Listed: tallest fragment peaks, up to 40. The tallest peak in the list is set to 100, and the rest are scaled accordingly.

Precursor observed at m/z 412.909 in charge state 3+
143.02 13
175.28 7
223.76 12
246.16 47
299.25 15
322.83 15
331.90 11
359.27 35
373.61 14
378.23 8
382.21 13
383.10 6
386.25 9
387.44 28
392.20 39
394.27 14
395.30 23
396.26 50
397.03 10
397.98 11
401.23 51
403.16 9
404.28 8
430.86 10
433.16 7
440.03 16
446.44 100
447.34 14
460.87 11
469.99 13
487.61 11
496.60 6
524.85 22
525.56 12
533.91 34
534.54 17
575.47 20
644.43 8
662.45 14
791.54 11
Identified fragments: y1+ at 175.28; y2+ at 246.16; y3+ at 359.27; y4+ at 446.44; y4++ at 223.76; y8++ at 469.99; y9++ at 533.91; b2+ at 299.25; b6+ at 791.54; b6++ at 396.26; b7++ at 440.03; b8++ at 496.60; b3-H2O+ at 394.27; b3-NH3+ at 395.30; b6-H2O++ at 387.44; b7-H2O++ at 430.86; b8-H2O++ at 487.61; b5-H2O++ or y6-H2O++ at 322.83; y6++ or b5++ at 331.90; b4+ or y5+ at 575.47; y6+ or b5+ at 662.45; y4+ iso1 at 447.34
Top hit: [+57.0215]-IKLYSESLAR
Certainty: fair, 75%
Precursor neutral mass: 1235.705 Da

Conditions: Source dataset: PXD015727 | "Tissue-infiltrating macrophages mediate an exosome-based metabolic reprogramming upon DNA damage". The sample derives from Mus musculus. Sample conditions: run type: fraction series; material: bone marrow-derived macrophage conditioned medium; medium: serum-free medium; time: 24 hours culture; extract: SDS-PAGE gel slices, in-gel trypsin digest. Protease for the digest: trypsin. Tandem mass spectra were obtained on LTQ Orbitrap. MS2 resolution: low (0.5 m/z tolerance).